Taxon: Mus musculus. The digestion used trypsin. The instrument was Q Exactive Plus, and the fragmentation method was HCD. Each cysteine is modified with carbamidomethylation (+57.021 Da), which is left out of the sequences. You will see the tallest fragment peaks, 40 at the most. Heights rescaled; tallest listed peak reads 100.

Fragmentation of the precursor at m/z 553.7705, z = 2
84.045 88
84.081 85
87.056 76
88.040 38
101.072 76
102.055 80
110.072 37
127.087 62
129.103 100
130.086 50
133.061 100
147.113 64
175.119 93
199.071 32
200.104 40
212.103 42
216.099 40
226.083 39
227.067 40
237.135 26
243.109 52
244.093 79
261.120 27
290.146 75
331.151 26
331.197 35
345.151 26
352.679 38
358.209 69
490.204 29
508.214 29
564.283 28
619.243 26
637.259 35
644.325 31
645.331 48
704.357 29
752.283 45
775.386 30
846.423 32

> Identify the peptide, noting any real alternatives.
* NPHVQQAAQN	high

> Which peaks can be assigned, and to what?
* 84.045 = imm Q-NH3
* 87.056 = a1
* 101.072 = imm Q
* 110.072 = imm H
* 133.061 = y1
* 212.103 = b2
* 243.109 = y2-H2O
* 244.093 = y2-NH3
* 261.120 = y2
* 331.151 = b3-H2O
* 352.679 = b6^2
* 775.386 = b7
* 846.423 = b8